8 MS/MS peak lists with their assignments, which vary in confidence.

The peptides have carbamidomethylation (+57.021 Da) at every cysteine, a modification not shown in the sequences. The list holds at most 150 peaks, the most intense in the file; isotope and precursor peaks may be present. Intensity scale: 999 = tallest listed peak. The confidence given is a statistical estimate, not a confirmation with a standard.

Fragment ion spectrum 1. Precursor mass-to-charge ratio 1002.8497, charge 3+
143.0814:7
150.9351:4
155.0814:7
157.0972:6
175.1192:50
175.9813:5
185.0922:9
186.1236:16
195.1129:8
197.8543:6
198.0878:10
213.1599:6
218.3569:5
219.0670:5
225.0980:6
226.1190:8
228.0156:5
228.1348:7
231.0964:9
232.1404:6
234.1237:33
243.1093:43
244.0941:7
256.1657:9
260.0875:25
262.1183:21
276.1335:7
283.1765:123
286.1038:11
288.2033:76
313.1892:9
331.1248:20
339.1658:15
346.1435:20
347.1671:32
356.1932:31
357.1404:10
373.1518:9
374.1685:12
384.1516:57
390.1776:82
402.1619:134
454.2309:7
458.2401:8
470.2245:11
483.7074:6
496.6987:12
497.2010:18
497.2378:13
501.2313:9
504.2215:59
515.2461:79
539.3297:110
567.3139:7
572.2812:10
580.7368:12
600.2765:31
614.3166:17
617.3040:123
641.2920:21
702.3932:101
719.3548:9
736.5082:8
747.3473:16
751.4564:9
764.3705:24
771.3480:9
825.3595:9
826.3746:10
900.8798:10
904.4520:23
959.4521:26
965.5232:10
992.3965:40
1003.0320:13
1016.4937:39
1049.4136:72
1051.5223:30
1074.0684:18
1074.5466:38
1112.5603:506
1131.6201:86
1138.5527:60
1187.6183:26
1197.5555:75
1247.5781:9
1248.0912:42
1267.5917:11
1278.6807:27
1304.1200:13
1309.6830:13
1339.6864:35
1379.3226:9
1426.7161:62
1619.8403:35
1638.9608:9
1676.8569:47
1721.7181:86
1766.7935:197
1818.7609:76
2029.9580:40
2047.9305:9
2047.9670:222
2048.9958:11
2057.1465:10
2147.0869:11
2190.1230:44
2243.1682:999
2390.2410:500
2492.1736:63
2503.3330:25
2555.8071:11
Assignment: NFQNIFPPSATLHLSNIPPSVAEEDLR (confidence 90%)
Peak identities: 157.0972: int(PS-CO) | 175.1192: y1 | 185.0922: int(PS) | 195.1129: int(PP) | 228.1348: int(NI) | 234.1237: a2 | 243.1093: int(QN) | 262.1183: b2 | 276.1335: int(FQ) | 288.2033: y2 | 356.1932: int(QNI) | 373.1518: b3-NH3 | 390.1776: b3 | 454.2309: int(PPSAT) | 504.2215: b4 | 515.2461: y4-NH3 | 567.3139: int(PPSATL) | 600.2765: b5-NH3 | 617.3040: b5 | 747.3473: b6-NH3 | 764.3705: b6 | 1112.5603: y10 | 1339.6864: y12 | 1426.7161: y13 | 1676.8569: y15 | 2243.1682: y21 | 2390.2410: y22 | 2503.3330: y23

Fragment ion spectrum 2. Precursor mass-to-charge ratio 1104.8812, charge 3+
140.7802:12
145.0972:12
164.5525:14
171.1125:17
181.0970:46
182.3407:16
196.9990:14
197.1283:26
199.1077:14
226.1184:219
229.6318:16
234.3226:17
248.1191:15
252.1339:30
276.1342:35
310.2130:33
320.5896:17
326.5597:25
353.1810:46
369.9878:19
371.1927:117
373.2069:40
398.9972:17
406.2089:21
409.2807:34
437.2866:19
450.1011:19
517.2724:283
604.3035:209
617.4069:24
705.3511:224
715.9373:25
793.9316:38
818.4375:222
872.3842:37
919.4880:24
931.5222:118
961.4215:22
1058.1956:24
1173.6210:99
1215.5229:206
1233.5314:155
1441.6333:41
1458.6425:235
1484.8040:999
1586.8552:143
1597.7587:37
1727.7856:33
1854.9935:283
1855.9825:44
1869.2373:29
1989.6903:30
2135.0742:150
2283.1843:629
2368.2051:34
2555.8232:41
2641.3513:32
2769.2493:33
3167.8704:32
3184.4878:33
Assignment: FGAMGGGGPSAAGGGTPQPTATPTLNQLLTSPSSAR (confidence 90%)
Peak identities: 171.1125: int(TP-CO) | 181.0970: int(TP-H2O) | 199.1077: int(TP) | 226.1184: int(PQ) | 276.1342: b3 | 353.1810: y7²⁺ | 371.1927: int(PTAT) | 517.2724: y5 | 604.3035: y6 | 705.3511: y7 | 818.4375: y8 | 919.4880: y18-NH3²⁺ | 931.5222: y9 | 961.4215: b12 | 1173.6210: y11 | 1215.5229: b16-H2O | 1233.5314: b16 | 1458.6425: b18 | 1484.8040: y14 | 1727.7856: b21 | 1854.9935: y18 | 1855.9825: y18 13C

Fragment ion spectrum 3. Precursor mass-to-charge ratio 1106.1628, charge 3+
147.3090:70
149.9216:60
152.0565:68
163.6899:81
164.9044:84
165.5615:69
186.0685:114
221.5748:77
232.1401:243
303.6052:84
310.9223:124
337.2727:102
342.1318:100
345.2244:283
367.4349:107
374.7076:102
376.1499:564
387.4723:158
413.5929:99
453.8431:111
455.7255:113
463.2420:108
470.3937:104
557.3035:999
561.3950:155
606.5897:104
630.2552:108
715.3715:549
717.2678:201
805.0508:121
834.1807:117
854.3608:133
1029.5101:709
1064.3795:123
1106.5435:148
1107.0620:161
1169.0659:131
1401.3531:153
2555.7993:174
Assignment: YTPYDPEDPGQETNVSM[+15.9949]SFIWQSAPDIGR (confidence 60%)
Peak identities: 232.1401: y2 | 342.1318: int(DPE) | 345.2244: y3 | 376.1499: int(PYD) | 557.3035: y5 | 715.3715: y7 | 717.2678: int(PYDPED) | 1029.5101: y9

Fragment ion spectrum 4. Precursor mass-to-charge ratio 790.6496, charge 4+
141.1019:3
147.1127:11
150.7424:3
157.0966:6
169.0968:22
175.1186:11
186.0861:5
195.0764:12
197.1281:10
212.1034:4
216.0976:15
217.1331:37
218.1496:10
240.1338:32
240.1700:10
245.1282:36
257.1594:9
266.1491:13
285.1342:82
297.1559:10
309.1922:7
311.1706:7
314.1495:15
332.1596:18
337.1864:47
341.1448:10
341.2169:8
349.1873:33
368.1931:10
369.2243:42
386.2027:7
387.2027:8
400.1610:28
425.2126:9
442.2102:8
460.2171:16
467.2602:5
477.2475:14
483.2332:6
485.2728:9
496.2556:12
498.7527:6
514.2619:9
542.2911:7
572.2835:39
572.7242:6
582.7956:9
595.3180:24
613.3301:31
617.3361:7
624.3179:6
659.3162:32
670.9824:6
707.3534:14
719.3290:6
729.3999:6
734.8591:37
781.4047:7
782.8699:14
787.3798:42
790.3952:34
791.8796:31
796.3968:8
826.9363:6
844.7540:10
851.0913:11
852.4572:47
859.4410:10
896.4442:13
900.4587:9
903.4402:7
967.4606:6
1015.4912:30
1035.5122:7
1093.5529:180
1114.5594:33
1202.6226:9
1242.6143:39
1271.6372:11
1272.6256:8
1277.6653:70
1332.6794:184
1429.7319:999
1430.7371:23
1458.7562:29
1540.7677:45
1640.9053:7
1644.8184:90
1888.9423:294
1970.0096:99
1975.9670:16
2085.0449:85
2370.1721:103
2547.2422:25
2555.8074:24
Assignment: VGGASLGAPAAFGQSPFSQPPAAPHQNTFPPR (confidence 90%)
Peak identities: 141.1019: int(AP-CO) | 157.0966: b2 | 169.0968: int(AP) | 175.1186: y1 | 186.0861: int(GQ) | 216.0976: int(QS) | 217.1331: int(PF-CO) | 240.1338: int(APA) | 245.1282: int(PF) | 266.1491: int(PPA) | 297.1559: int(GAPA) | 311.1706: int(APAA) | 314.1495: int(SPF-H2O) | 332.1596: int(SPF) | 337.1864: int(PPAA) | 369.2243: y3 | 387.2027: int(PAAF) | 460.2171: int(QSPF) | 467.2602: b6-H2O | 477.2475: y13³⁺ | 485.2728: b6 | 498.7527: y8²⁺ | 542.2911: b7 | 572.2835: int(PAAFGQ) | 582.7956: y10²⁺ | 595.3180: b8-H2O | 613.3301: b8 | 617.3361: y5 | 852.4572: b11 | 859.4410: y7 | 896.4442: y16²⁺ | 1093.5529: y9 | 1271.6372: b15 | 1332.6794: y12 | 1429.7319: y13 | 1430.7371: y13 13C | 1540.7677: y14-NH3 | 1644.8184: y15 | 1888.9423: y17 | 1975.9670: y18 | 2547.2422: y24

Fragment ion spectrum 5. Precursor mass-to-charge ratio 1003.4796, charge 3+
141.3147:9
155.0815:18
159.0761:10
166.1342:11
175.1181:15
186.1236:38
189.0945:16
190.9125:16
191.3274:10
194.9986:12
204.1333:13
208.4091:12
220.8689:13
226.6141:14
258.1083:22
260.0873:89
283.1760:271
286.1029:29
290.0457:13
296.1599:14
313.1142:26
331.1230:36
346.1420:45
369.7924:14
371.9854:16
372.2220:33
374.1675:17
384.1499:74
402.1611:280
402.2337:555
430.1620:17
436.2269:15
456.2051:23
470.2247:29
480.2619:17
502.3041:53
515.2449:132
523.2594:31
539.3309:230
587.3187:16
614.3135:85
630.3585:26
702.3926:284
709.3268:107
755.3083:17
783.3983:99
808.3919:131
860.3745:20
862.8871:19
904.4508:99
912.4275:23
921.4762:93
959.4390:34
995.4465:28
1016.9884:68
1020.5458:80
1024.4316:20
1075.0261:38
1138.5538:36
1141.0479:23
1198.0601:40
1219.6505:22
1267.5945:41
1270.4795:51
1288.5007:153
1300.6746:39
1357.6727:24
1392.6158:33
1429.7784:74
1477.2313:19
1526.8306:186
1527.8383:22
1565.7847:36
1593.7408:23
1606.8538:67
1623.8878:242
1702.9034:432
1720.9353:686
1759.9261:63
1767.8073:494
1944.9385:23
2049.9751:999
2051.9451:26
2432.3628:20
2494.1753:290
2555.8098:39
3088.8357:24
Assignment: GGGGSGGGGTQGAEEEPPPPLQAVLVADSFNR (confidence 90%)
Peak identities: 175.1181: y1 | 258.1083: int(GAE) | 430.1620: b7 | 436.2269: y3 | 502.3041: int(PPPPL) | 523.2594: y4 | 630.3585: int(PPPPLQ) | 709.3268: y6 | 755.3083: b11-H2O | 808.3919: y7 | 904.4508: y8-NH3 | 921.4762: y8 | 1020.5458: y9 | 1219.6505: y11 | 1270.4795: b16-H2O | 1288.5007: b16 | 1429.7784: y13 | 1526.8306: y14 | 1527.8383: y14 13C | 1606.8538: y15-NH3 | 1623.8878: y15 | 1702.9034: y16-H2O | 1720.9353: y16

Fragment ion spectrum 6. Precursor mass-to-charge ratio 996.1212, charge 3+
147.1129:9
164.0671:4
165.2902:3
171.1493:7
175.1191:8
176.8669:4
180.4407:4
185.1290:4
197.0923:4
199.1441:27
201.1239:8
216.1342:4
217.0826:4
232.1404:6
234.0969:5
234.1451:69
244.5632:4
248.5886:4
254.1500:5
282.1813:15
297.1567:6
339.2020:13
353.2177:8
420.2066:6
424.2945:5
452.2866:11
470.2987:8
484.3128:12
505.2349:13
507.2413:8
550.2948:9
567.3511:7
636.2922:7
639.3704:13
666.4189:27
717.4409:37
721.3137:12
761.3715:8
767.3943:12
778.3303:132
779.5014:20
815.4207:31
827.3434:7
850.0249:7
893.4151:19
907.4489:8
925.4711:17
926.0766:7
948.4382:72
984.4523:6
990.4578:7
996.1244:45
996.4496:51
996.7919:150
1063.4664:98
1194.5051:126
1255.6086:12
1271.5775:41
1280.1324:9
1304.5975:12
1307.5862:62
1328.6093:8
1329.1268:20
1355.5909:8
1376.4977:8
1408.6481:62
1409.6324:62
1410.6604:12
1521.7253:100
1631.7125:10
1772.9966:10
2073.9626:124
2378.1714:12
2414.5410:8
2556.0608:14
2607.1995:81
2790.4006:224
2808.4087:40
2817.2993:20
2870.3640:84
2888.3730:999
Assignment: LYMQLDEGSLTFNANPEEGVSYFM[+15.9949]SK (confidence 60%)
Peak identities: 147.1129: y1 | 216.1342: y2-H2O | 234.1451: y2 | 636.2922: y11-H2O²⁺ | 778.3303: y6 | 893.4151: b7 | 990.4578: precursor-NH3³⁺ | 996.1244: precursor³⁺ | 1063.4664: y9 | 1271.5775: y11-H2O | 1355.5909: y24²⁺ | 1410.6604: y13-CH4SO

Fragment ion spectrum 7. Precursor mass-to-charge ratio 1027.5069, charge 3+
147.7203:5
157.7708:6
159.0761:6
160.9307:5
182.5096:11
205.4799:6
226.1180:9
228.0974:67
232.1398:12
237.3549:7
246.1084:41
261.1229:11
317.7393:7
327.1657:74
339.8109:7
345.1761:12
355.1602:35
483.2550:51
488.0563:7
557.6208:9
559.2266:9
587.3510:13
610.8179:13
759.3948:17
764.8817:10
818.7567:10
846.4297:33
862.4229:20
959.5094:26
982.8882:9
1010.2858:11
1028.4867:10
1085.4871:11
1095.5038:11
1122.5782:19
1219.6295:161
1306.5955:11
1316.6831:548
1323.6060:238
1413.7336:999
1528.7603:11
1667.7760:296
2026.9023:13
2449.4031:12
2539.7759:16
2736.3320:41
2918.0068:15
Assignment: SASVPQEKPSSPEVEDPPPYLSGDELLGR (confidence 90%)
Peak identities: 159.0761: b2 | 226.1180: int(PQ) | 228.0974: b3-H2O | 232.1398: y2 | 246.1084: b3 | 261.1229: int(PY) | 327.1657: b4-H2O | 345.1761: b4 | 355.1602: int(PQE) | 483.2550: int(PQEK) | 587.3510: y5 | 759.3948: y7 | 764.8817: y14²⁺ | 846.4297: y8 | 959.5094: y9 | 1122.5782: y10 | 1219.6295: y11 | 1316.6831: y12 | 1413.7336: y13 | 1528.7603: y14 | 1667.7760: b16

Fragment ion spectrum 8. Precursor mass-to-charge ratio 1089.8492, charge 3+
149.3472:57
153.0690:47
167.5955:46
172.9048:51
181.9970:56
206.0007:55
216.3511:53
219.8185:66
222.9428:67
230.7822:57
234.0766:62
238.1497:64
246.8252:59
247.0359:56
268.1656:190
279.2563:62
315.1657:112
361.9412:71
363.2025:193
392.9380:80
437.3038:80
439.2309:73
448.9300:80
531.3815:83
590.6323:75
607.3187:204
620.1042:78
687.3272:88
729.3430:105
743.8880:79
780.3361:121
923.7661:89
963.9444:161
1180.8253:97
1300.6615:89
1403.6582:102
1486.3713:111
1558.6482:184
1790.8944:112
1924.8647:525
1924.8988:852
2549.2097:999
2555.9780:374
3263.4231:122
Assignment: FSGVAGEAPNNLSVPVAVGSGPGQGDTDNHASMK (confidence 60%)
Peak identities: 268.1656: int(PVA) | 315.1657: int(NLS) | 439.2309: int(PNNL) | 687.3272: y6 | 1403.6582: y29²⁺ | 1558.6482: y16 | 1924.8647: y20 | 2549.2097: y26

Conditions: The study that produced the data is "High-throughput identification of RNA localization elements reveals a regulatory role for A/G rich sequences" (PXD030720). Source species: Mus musculus. The protein sample was treated with trypsin for digestion. Instrument: Q Exactive HF. Charge deconvolution was applied to those fragments whose charge was readable.